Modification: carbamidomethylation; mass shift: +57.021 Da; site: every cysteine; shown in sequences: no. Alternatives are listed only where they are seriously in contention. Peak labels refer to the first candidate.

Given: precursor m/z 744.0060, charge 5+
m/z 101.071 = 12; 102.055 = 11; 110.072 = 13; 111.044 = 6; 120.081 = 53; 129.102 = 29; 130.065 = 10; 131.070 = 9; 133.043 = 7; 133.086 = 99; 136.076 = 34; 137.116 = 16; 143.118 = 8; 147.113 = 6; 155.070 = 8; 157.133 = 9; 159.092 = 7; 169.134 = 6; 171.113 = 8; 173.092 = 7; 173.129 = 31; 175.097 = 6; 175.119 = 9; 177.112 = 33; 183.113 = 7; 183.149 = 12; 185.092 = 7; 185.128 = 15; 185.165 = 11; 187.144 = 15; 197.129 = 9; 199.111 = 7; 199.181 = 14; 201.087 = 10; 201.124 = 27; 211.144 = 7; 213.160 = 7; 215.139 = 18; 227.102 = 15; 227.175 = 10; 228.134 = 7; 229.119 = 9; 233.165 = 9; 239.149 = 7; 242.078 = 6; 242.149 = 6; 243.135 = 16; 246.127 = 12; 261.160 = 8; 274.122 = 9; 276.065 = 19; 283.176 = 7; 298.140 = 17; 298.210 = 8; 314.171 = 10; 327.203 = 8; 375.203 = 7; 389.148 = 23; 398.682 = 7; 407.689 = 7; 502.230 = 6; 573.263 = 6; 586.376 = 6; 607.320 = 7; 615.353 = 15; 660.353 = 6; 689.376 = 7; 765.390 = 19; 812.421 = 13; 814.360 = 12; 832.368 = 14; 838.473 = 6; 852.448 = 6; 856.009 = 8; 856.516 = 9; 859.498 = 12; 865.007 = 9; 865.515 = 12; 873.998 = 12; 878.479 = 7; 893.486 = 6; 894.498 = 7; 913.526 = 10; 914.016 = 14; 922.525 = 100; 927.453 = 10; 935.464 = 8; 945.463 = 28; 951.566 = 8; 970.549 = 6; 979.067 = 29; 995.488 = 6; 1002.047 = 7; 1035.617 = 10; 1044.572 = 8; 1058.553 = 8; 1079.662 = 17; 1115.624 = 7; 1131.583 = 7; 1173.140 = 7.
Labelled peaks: 951.566 y8, 1079.662 y9, 873.998 y15++, 922.525 y16++, 615.353 y16+++, 979.067 y17++, 1035.617 y18++, 1115.624 y19++, 1173.140 y20++, 573.263 b6, 945.463 b10, 1058.553 b11, 913.526 y16-H2O++, 914.016 y16-NH3++, 970.549 y17-NH3++, 227.102 b2-NH3, 407.689 b9-H2O++, 927.453 b10-H2O, 314.171 internal LEA, 389.148 internal LDC, 101.071 imm Q, 102.055 imm E, 133.043 imm C(cam)
First choice: KDGNASGTTLLEALDCILPPTRPTDKPLRLPLQD 90%
Mods: only the fixed ones
Precursor mass error: +8.6 ppm
Share of listed intensity explained: 28%
Bonds covered: 11 of 33
Residues whose order the peaks leave open: K1-S6, G7-L10, E12-L14, P20-D25, P27-D34

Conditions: Sample organism: Homo sapiens. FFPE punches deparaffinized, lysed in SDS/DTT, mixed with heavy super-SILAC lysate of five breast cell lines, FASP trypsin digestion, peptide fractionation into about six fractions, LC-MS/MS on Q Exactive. Experimental condition: material: breast tumour tissue (FFPE) spiked with super-SILAC mix. Fragment ions were generated by HCD.